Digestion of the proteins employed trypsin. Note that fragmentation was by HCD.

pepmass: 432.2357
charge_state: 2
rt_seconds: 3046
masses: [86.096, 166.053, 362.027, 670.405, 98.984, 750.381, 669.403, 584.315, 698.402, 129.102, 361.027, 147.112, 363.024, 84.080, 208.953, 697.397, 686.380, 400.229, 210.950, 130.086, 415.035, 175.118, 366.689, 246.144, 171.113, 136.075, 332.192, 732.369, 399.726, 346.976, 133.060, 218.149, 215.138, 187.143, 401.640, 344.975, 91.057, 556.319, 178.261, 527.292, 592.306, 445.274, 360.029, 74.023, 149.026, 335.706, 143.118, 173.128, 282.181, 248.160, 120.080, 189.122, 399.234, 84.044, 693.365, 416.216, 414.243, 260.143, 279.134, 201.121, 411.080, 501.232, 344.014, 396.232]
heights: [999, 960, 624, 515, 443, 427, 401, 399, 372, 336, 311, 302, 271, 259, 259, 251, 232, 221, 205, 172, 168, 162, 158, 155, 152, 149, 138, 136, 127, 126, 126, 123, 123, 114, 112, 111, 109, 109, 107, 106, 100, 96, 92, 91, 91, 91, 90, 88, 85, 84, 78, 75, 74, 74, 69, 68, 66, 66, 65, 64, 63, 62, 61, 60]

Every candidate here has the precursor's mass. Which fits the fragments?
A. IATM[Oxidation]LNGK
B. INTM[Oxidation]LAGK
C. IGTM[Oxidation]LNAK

C (IGTM[Oxidation]LNAK).

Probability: 0.99
Annotated peaks: 86.096 -> immonium L/I, 750.381 -> y(7), 129.102 -> y(1)-H2O, 147.112 -> y(1), 84.080 -> immonium K-NH3, 686.380 -> y(7)-CH4SO, 130.086 -> y(1)-NH3, 366.689 -> y(7)-H2O^2+, 171.113 -> b(2), 332.192 -> y(3), 732.369 -> y(7)-H2O, 218.149 -> y(2), 592.306 -> y(5), 445.274 -> y(4), 143.118 -> a(2), 693.365 -> y(6), 201.121 -> y(2)-NH3